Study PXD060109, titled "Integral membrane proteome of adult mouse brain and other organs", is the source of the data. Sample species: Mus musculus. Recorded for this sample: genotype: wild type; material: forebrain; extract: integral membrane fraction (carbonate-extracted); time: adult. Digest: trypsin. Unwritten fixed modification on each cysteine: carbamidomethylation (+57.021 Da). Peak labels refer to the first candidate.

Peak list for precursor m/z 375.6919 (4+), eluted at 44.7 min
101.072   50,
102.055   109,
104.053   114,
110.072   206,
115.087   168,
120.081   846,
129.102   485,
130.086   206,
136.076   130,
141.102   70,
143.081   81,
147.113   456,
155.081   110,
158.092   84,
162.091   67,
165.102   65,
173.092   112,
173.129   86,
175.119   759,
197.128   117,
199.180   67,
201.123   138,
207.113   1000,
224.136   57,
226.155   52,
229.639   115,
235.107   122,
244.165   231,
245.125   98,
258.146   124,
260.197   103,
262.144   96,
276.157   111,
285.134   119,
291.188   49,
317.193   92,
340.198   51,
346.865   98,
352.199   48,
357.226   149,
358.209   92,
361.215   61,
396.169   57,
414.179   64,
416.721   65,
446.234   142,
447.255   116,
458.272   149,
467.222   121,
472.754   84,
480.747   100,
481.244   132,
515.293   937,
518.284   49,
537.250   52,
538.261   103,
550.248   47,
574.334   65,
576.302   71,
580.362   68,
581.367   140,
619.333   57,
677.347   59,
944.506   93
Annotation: 147.11 y1, 262.14 y2, 447.26 y4, 224.14 y4^2+, 576.30 y5, 677.35 y6, 944.51 y9, 472.75 y9^2+, 143.08 b2, 129.10 y1-H2O, 130.09 y1-NH3, 115.09 a2, 396.17 internal EFH-H2O, 414.18 internal EFH, 102.06 immonium E, 110.07 immonium H, 120.08 immonium F
ID: AAEFHPGLTEGKDK (0.99)
Mods: none
Chemical formula: C66H102N18O22
Theoretical neutral mass: 1498.7416 Da
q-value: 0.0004
Observed mass: 1498.738 Da